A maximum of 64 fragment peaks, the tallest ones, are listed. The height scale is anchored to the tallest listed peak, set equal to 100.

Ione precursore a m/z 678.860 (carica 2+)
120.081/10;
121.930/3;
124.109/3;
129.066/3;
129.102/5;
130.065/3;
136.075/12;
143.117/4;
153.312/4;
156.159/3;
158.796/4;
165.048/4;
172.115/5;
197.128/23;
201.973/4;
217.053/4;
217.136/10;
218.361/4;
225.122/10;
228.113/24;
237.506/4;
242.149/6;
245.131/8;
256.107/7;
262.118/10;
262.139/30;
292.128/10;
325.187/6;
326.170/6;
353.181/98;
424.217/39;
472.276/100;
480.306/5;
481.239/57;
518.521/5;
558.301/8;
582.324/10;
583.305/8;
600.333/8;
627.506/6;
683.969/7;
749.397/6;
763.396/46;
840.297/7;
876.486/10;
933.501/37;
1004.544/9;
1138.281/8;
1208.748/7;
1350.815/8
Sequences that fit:
#1 [Gln->pyro-Glu]-QIQAGLYQPLDK 0.99
Modified residues: cyclisation to pyroglutamate on the N-terminus; Calculated mass: 1355.7085 Da; Share of listed intensity explained: 74%; Cleavages seen: 8 of 11; Stretches of unproven order: Q1-I2, P9-L10, D11-K12
Ions assigned: y(4) = 472.276 | b(3) = 353.181 | b(5) = 481.239 | y(6) = 763.396 | b(4) = 424.217 | y(8) = 933.501 | y(2) = 262.139 | a(2) = 197.128 | imm. Y = 136.075 | internal YQ = 292.128 | y(7) = 876.486 | b(2) = 225.122 | y(5)-H2O = 582.324 | y(9) = 1004.544 | y(5) = 600.333 | y(5)-NH3 = 583.305 | a(3) = 325.187 | internal PLD = 326.170 | internal IQ = 242.149 | y(1)-H2O = 129.102 | internal AG = 129.066

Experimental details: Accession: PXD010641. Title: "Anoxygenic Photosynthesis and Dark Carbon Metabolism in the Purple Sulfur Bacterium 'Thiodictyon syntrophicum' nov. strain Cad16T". This sample is of Candidatus Thiodictyon syntrophicum str. Cad16 origin. Sample conditions: strain: Cad16T; genome: GCA_002813775.1; material: cells from in situ dialysis bag culture; medium: autotrophic Pfennig's medium II; setting: Lake Cadagno chemocline, in situ. Proteolysis: trypsin. Fragmentation was carried out by HCD, with Q Exactive as the instrument.